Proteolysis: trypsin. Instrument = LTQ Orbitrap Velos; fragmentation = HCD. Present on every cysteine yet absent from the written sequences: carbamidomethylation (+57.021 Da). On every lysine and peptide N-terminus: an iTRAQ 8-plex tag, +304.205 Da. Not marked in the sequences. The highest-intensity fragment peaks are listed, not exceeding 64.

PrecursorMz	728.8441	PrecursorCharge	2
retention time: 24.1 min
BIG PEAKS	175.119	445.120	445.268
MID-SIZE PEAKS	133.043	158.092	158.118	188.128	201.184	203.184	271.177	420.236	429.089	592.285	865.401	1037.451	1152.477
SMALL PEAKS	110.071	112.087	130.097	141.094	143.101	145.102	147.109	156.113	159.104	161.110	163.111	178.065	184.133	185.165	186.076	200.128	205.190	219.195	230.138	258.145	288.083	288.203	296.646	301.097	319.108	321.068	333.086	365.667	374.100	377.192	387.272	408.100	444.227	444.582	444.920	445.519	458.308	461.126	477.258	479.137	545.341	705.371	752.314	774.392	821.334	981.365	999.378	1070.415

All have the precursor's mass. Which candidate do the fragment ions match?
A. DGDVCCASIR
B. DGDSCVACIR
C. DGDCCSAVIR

DGDCCSAVIR (C). The b and y ion matches total 7 for A, 7 for B and 14 for C.

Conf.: very strong, 99%
Identified fragments:
175.119 → y1
420.236 → b1
865.401 → y7
592.285 → b3
1037.451 → y9
133.043 → imm(C(cam))
271.177 → y2-NH3
158.092 → y1-NH3
288.203 → y2
545.341 → y5
458.308 → y4
752.314 → b4
319.108 → int. CSA
705.371 → y6
981.365 → b6-H2O
387.272 → y3
333.086 → int. GDC
112.087 → imm(R-NH3)
479.137 → int. CCSA
999.378 → b6
408.100 → int. CCS
1070.415 → b7
301.097 → int. CSA-H2O
477.258 → b2
258.145 → int. SAV